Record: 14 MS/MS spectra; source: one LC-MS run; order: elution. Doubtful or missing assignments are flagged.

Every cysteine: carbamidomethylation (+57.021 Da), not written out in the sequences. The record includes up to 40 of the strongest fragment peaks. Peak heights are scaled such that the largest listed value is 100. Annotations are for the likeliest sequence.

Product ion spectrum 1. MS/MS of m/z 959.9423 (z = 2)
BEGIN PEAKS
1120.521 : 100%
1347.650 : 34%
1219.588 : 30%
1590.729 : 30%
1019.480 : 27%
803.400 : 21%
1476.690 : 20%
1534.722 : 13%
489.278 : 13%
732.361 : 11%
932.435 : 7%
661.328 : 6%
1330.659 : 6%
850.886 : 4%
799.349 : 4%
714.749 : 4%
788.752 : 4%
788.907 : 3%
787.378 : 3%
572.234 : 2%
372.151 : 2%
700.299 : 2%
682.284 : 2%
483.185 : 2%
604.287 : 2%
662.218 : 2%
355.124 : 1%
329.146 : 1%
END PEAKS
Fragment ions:
m/z 1120.521: y12
m/z 1347.650: y14
m/z 1219.588: y13
m/z 1590.729: y17
m/z 1019.480: y11
m/z 803.400: y9
m/z 1476.690: y15
m/z 489.278: y5
m/z 732.361: y8
m/z 932.435: y10
m/z 661.328: y7
m/z 850.886: y18-H2O 2+
m/z 799.349: b8
m/z 572.234: b6
m/z 372.151: EQGG internal
m/z 700.299: b7
m/z 682.284: b7-H2O
m/z 329.146: b3
Match: AEQGGEQVTSEAAGDSGLGR
ID confidence: near certain

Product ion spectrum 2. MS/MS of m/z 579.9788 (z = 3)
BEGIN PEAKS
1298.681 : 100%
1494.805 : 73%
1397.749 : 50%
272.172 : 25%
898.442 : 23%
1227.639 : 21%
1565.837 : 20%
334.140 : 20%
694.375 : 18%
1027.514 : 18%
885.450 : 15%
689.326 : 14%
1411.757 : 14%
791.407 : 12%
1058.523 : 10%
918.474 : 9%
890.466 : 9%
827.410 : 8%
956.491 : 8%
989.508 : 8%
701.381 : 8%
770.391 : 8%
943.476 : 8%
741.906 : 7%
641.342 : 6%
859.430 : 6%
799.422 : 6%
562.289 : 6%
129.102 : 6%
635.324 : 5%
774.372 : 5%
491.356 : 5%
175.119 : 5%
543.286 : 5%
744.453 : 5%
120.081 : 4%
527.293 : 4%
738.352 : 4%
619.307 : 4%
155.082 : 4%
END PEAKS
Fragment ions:
m/z 1298.681: y13
m/z 1494.805: y15
m/z 1397.749: y14
m/z 272.172: y2
m/z 898.442: y8-NH3
m/z 1227.639: y12
m/z 1565.837: y16
m/z 175.119: y1
m/z 543.286: y10 2+
m/z 155.082: b2-H2O
Match: ATAPVAAAAVAASREEPR
ID confidence: very likely

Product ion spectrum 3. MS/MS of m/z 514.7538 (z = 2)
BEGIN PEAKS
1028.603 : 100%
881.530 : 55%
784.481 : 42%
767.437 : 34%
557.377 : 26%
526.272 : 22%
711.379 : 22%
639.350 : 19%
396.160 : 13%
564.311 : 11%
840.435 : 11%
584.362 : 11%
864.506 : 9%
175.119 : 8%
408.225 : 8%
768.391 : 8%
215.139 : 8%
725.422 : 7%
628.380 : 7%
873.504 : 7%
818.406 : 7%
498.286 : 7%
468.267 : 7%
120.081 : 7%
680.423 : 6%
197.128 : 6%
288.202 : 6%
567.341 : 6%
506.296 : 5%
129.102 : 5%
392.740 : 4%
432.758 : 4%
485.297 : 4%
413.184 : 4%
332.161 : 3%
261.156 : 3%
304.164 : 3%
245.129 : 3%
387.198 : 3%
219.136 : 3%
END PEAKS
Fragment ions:
m/z 711.379: y6
m/z 564.311: y5
m/z 840.435: y7
m/z 408.225: y3
m/z 120.081: imm. F
m/z 129.102: y1-H2O
m/z 261.156: y2
Match: STEFGVFNK
ID confidence: very likely

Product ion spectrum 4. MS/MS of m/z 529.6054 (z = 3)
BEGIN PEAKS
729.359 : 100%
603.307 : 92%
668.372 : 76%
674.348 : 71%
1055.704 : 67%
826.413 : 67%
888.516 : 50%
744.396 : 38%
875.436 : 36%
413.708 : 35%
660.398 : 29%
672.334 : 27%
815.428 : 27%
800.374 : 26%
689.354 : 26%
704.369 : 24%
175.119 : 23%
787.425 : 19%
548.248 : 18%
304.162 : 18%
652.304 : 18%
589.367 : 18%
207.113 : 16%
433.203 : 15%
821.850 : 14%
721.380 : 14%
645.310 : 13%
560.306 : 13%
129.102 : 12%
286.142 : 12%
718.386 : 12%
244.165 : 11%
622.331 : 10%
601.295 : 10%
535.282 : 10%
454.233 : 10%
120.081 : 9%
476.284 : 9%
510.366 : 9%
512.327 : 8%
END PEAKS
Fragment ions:
m/z 603.307: y5
m/z 674.348: y6
m/z 800.374: b7
m/z 175.119: y1
m/z 787.425: y7
m/z 304.162: y2
m/z 433.203: y3
Match: GQELKDELAAVEER
ID confidence: very likely

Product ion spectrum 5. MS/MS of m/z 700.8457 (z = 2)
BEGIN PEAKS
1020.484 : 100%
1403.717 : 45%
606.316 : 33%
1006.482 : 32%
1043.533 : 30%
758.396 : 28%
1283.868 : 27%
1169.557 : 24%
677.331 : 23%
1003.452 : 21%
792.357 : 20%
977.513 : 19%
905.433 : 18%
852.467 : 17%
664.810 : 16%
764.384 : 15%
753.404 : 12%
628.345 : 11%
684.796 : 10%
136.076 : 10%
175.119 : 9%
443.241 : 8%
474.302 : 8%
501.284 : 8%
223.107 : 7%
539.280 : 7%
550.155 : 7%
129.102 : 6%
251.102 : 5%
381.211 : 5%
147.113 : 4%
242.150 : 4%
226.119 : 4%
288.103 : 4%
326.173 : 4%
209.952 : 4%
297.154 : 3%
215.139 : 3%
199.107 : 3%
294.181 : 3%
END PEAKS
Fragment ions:
m/z 1020.484: b9
m/z 606.316: y5
m/z 1003.452: b9-NH3
m/z 764.384: y7
m/z 136.076: imm. Y
m/z 223.107: a2
m/z 129.102: y1-H2O
m/z 251.102: b2
m/z 381.211: y3
m/z 147.113: y1
m/z 297.154: APQ internal
Match: SYICLSAPQAYK
ID confidence: very likely

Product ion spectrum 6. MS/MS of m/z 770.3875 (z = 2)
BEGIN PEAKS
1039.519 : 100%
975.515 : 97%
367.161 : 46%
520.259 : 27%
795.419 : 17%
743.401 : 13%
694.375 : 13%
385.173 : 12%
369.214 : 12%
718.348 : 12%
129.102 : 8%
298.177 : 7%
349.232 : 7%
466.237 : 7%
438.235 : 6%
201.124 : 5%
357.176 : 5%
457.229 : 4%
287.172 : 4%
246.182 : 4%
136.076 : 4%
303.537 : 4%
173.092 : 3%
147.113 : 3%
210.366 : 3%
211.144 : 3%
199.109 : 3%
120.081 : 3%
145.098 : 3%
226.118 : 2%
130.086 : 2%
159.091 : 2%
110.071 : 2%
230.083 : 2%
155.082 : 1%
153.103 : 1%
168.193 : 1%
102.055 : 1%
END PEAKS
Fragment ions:
m/z 1039.519: y9
m/z 975.515: y9-CH4SO
m/z 520.259: y9 2+
m/z 795.419: y7
m/z 694.375: y6
m/z 385.173: b4-NH3
m/z 369.214: ATVP internal
m/z 129.102: y1-H2O
m/z 298.177: TVP internal
m/z 201.124: TV internal
m/z 246.182: y2
m/z 136.076: imm. Y
m/z 173.092: TA internal
m/z 147.113: y1
m/z 145.098: TA-CO internal
m/z 130.086: y1-NH3
m/z 155.082: TA-H2O internal
Match: QTATVPM[Oxidation]TYADVVK
ID confidence: very likely

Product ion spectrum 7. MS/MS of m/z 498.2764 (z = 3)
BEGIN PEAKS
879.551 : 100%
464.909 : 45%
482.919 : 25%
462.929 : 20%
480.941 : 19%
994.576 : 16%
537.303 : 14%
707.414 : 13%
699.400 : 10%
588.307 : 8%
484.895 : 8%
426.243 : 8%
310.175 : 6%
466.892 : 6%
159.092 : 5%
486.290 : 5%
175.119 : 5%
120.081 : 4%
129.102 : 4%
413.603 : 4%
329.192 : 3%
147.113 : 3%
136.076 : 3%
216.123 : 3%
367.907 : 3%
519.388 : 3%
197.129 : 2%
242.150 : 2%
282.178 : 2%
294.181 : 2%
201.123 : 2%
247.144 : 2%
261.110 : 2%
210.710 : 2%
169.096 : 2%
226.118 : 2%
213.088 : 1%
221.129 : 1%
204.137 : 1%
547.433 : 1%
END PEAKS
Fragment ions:
m/z 537.303: y5
m/z 707.414: y7
m/z 310.175: y2
m/z 159.092: imm. W
m/z 129.102: y1-H2O
m/z 329.192: b5 2+
m/z 147.113: y1
m/z 136.076: imm. Y
Match: KTIQWEGLGGLYK
ID confidence: very likely

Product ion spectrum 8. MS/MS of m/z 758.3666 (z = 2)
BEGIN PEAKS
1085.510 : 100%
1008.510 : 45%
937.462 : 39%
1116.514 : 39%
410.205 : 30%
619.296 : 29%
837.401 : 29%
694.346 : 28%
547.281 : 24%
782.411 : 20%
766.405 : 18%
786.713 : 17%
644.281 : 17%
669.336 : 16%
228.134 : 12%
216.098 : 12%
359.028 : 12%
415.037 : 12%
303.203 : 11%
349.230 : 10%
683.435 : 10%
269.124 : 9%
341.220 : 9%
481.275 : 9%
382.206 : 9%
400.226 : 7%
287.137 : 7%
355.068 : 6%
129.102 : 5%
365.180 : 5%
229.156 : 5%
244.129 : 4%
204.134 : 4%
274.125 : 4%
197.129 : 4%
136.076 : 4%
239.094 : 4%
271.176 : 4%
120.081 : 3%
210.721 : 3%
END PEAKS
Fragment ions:
m/z 1116.514: y11
m/z 410.205: YVF internal
m/z 694.346: y8
m/z 547.281: y7
m/z 216.098: b2
m/z 269.124: b3-H2O
m/z 382.206: b4-H2O
m/z 400.226: b4
m/z 287.137: b3
m/z 129.102: y1-H2O
m/z 204.134: y2
m/z 136.076: imm. Y
m/z 120.081: imm. F
Match: NTALCYVFGAAGSGK
ID confidence: very likely

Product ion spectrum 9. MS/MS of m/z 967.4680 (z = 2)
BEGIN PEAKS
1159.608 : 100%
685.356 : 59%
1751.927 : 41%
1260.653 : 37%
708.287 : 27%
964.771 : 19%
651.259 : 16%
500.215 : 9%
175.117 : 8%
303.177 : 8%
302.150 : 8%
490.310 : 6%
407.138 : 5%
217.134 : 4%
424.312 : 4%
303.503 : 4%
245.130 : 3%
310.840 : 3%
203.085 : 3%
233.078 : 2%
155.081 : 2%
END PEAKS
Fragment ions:
m/z 1159.608: y10
m/z 685.356: y6
m/z 1260.653: y11
m/z 175.117: y1
m/z 303.177: y2
m/z 203.085: b2
m/z 155.081: PG internal
Match: MAIQDDTPTYLPGLDQR
ID confidence: very likely

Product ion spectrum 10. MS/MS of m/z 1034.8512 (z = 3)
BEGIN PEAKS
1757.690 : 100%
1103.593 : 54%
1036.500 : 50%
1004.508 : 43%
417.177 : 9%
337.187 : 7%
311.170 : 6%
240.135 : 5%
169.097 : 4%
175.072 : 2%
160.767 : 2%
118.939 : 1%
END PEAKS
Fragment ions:
m/z 1103.593: y12
m/z 311.170: b4
m/z 240.135: b3
m/z 169.097: b2
Match: APAAASPFGAAPAASPFGSSTGGAVGGGAGASPFKR
ID confidence: toss-up

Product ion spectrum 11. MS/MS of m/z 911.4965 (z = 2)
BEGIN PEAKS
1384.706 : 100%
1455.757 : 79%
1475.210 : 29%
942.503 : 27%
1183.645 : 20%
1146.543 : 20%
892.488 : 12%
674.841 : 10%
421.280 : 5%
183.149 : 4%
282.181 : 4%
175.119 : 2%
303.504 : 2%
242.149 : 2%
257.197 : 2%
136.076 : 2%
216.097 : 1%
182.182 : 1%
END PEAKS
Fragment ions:
m/z 1455.757: y12
m/z 942.503: y7
m/z 1183.645: y9
m/z 282.181: PLA internal
m/z 175.119: y1
m/z 242.149: QI internal
m/z 136.076: imm. Y
Match: GVPLASNQIQYSLLYR
ID confidence: very likely

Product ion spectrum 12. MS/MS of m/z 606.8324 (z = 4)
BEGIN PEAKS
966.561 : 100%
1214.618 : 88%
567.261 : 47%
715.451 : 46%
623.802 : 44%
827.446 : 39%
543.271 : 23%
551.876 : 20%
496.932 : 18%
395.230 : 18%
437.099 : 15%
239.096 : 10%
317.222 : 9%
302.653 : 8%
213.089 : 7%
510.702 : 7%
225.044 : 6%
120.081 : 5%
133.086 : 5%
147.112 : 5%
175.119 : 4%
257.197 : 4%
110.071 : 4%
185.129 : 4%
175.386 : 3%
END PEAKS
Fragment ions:
m/z 966.561: y10
m/z 623.802: b11 2+
m/z 317.222: y3
m/z 147.112: y1
m/z 110.071: imm. H
m/z 185.129: b2
Match: IADWSHITNAHLVPGPGIIDGLK
ID confidence: toss-up

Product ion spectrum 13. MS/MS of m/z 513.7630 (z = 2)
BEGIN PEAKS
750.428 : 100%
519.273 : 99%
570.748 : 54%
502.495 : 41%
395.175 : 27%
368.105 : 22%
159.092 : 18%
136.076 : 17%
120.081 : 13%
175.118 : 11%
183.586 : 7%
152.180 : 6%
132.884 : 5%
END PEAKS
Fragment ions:
m/z 519.273: y4
m/z 395.175: b3
m/z 159.092: imm. W
m/z 175.118: y1
Match: [Gln->pyro-Glu]-QPWLACLR
ID confidence: very likely

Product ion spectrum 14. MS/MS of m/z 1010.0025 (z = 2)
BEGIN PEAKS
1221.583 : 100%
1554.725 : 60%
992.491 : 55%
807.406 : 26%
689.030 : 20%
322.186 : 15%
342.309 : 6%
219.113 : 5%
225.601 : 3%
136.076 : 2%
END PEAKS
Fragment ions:
m/z 1221.583: y11
m/z 1554.725: y14
m/z 992.491: y9
m/z 807.406: y7
m/z 322.186: y2
m/z 219.113: b2
m/z 136.076: imm. Y
Match: FAVFGYITQGQDALADFR
ID confidence: very likely

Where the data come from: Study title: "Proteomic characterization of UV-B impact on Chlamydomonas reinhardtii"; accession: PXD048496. The sample comes from Chlamydomonas reinhardtii. Sample conditions: material: cells, membrane-enriched pellet; treatment: UV-B; time: 16 h; medium: High Salt Medium. Digest: trypsin. For these measurements the instrument was Q Exactive HF.